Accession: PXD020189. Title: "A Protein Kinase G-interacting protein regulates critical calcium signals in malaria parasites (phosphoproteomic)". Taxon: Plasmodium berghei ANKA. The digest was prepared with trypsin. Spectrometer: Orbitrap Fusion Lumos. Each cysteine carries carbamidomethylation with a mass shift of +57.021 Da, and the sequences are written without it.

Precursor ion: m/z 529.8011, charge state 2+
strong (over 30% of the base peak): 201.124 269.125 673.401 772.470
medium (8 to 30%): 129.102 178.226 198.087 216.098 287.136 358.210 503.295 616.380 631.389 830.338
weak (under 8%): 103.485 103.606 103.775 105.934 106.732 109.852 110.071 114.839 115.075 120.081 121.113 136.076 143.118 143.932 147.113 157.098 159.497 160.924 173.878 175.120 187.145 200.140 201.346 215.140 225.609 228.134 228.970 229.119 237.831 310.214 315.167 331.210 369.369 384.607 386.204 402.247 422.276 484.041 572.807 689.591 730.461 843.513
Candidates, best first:
1) GASAVGLTAGVR	0.99
Elemental formula: C44H79N15O15
Explained intensity: 60%
Bond coverage: 8 of 11
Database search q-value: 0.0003
From protein: DNA replication licensing factor MCM2 (PBANKA_1024900, A0A509AJY2)
Protein positions: 587-598
Protein's organism: Plasmodium berghei
Measured neutral mass: 1057.588 Da
Annotated peaks:
129.10: internal-VG-CO
157.10: internal-VG
175.12: y1
187.15: internal-LT-CO
198.09: b3-H2O
215.14: internal-LT
216.10: b3
228.13: internal-AVG
269.13: b4-H2O
287.14: b4
315.17: internal-SAVG
331.21: y3
358.21: a5
386.20: b5
402.25: y4
503.30: y5
616.38: y6
673.40: y7
772.47: y8
843.51: y9